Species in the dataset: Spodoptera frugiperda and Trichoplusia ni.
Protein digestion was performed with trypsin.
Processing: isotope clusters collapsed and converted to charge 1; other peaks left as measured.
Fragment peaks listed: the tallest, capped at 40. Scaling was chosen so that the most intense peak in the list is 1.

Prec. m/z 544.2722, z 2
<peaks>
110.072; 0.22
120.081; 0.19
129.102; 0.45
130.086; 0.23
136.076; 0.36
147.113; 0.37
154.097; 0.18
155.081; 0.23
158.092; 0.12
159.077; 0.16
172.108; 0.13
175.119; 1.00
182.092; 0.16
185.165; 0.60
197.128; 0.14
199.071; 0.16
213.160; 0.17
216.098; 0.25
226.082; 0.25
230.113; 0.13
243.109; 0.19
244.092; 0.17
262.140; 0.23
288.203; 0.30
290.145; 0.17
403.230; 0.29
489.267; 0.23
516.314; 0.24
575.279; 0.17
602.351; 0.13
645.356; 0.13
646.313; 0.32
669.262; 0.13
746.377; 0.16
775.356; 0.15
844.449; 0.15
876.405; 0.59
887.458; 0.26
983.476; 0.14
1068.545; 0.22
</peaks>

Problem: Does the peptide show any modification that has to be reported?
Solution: None to report.

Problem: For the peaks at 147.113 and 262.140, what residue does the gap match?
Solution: Between the peaks lies a gap of 115.027, matching aspartate (D), for which the residue mass is 115.027.

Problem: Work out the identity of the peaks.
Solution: 147.113: y1 +K; 262.140: y2 +D; 489.267: y4 +NL; 602.351: y5 +L; 844.449: y7 +NQ; 244.092: b2 +NE; 129.102: y1-18; 130.086: y1-17; 226.082: b2-18; 216.098: a2

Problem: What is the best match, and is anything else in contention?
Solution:
1. NENQLNLDK: 99%

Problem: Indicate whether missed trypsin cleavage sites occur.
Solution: Missed sites: 0.